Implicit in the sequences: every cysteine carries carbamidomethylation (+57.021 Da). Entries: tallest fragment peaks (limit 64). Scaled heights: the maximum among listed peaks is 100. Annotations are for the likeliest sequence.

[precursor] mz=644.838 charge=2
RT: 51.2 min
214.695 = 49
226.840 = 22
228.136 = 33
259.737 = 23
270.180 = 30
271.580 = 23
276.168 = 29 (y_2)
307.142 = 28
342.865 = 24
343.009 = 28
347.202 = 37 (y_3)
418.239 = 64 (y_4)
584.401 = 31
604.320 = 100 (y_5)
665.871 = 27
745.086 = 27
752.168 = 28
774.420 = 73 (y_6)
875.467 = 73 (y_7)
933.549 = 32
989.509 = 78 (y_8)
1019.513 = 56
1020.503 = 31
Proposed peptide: ADINTK[Acetyl]WAATR [99%]
Formula: C56H89N17O18
Monoisotopic mass: 1287.6571 Da
Intensity explained: 48%
Protein: Large ribosomal subunit protein eL14 (RPL14, P50914)
Position in protein: 80-90
Organism: Homo sapiens

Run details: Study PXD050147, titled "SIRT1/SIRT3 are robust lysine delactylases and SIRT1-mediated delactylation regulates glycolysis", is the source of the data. Species sampled: Homo sapiens. Conditions of this sample: strain: HepG2; material: cells; health: hepatoblastoma; genotype: wild type; extract: lysine acetylation peptide enrichment (pan anti-Kac). The digest was prepared with trypsin. The mass spectrometer used was Q Exactive HF, with HCD as the fragmentation method.